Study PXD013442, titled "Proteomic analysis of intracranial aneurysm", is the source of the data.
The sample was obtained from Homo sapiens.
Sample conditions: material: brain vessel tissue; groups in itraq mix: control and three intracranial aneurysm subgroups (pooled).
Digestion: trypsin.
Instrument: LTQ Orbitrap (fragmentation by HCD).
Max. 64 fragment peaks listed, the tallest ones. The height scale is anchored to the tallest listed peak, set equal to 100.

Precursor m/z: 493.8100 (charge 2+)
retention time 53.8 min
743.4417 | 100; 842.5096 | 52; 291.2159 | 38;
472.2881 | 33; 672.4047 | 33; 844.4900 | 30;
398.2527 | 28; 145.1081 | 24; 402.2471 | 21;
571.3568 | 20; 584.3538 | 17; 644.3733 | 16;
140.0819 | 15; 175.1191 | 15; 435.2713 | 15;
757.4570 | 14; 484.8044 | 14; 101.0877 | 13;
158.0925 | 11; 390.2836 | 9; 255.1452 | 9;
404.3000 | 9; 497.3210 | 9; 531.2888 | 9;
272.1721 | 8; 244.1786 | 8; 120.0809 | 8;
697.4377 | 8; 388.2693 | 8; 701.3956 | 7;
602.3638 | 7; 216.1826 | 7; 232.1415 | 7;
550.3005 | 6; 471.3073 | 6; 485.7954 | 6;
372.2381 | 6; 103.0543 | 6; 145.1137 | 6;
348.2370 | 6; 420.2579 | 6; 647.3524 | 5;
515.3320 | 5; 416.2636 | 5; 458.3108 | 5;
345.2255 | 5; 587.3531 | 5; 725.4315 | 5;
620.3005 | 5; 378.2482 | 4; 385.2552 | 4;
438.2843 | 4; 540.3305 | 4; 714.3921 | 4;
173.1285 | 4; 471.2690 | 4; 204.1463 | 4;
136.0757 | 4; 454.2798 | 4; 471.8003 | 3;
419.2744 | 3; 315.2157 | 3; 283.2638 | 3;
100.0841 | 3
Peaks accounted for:
mz,ion
145.1081,tag ion
158.0925,y1-NH3
175.1191,y1
216.1826,a1
244.1786,b1
255.1452,y2-NH3
272.1721,y2
315.2157,b2
385.2552,y3
388.2693,a3
398.2527,b3-H2O
416.2636,b3
454.2798,y4-H2O
472.2881,y4
484.8044,parent-H2O^2+
497.3210,b4-H2O
515.3320,b4
571.3568,y5
584.3538,b5-H2O
602.3638,b5
672.4047,y6
697.4377,b6-H2O
725.4315,y7-H2O
743.4417,y7
Best match: [+144.1021]-VATVSLPR
Estimated confidence: 99%
PTMs: an iTRAQ 4-plex tag on the N-terminus
Formula: C41[13C]3H79N12[15N]O12
Explained intensity: 50%
Protein match: Trypsin (P00761)
Species: Sus scrofa
Observed mass: 985.605 Da
Order taken from the database: none